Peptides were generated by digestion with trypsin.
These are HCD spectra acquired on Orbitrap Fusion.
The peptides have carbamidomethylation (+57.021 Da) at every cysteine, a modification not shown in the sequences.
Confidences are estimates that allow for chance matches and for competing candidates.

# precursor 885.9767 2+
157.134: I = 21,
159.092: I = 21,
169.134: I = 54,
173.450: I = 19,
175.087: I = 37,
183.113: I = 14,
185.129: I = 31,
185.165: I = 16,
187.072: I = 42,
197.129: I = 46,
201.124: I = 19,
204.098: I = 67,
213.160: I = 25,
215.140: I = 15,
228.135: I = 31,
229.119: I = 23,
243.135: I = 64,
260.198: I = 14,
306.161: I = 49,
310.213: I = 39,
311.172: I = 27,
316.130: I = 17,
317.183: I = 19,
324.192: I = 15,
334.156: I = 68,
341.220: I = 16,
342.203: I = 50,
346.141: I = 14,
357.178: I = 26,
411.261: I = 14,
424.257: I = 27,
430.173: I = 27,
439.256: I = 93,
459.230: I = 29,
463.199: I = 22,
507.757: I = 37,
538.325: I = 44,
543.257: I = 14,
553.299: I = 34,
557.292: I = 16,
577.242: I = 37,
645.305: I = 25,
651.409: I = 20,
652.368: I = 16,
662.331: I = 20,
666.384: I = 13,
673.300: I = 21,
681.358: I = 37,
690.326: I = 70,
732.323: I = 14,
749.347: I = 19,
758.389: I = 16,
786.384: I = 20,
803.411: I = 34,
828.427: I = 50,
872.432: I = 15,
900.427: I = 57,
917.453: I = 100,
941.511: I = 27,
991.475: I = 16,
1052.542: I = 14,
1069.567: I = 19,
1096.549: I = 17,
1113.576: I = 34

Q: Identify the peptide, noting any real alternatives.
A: FWENILNPVLEVLAN, 0.99

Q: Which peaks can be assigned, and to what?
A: W immonium (159.09), y2-NH3 (187.07), y2 (204.10), a2 (306.16), internal-PVL (310.21), internal-NPV (311.17), y3 (317.18), internal-VLE-H2O (324.19), b2 (334.16), internal-NIL (341.22), internal-VLE (342.20), internal-ENI (357.18), internal-LNPV (424.26), internal-WEN (430.17), internal-PVLE (439.26), b3 (463.20), internal-PVLEV (538.33), internal-WENI (543.26), b4 (577.24), internal-PVLEVL (651.41), a5 (662.33), b5-NH3 (673.30), b5 (690.33), b6-NH3 (786.38), b6 (803.41), b7-NH3 (900.43), b7 (917.45), b9-NH3 (1096.55), b9 (1113.58)
Likely also present: QYASDIALEVVNDAVQIFGGSGYLK/3 at m/z 886.46, with y2 (260.20), y7 (681.36), b7 (749.35), y8 (828.43), y9 (941.51), b9 (991.48), y10 (1069.57)